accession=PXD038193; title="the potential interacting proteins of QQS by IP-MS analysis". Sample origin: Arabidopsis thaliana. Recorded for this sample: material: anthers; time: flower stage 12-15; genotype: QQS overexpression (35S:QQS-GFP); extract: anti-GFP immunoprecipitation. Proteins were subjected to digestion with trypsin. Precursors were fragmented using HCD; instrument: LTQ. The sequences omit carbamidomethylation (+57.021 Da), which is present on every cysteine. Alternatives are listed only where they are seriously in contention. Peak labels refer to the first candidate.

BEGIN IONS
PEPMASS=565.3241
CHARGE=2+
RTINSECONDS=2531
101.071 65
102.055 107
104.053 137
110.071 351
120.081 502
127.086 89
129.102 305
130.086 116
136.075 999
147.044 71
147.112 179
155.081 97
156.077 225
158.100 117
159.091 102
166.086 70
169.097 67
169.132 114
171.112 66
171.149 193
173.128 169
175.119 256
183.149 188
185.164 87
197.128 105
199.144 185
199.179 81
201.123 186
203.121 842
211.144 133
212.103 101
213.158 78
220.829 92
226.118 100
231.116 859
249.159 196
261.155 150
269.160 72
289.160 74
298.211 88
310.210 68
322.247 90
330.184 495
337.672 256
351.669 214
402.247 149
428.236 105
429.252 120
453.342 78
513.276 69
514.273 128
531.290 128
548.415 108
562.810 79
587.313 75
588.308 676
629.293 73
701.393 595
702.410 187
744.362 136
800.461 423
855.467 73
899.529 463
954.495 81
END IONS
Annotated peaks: 175.119 y1+ +R, 289.160 y3+ +GG, 402.247 y4+ +L, 531.290 y5+ +E, 588.308 y6+ +G, 701.393 y7+ +L, 800.461 y8+ +V, 899.529 y9+ +V, 231.116 b2+ +MV, 330.184 b3+ +V, 429.252 b4+ +V, 513.276 y5-H2O+, 203.121 a2+, 171.112 int. LG, 171.149 int. VV-CO, 185.164 int. VL-CO, 199.144 int. VV, 213.158 int. VL, 298.211 int. VVV, 102.055 imm E, 104.053 imm M
Proposed peptide: MVVVLGELGGR
Reliability: 0.99
Alternative assignments: none
Modifications: none
Elemental formula: C49H88N14O14S
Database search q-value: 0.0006
Measured neutral mass: 1128.634 Da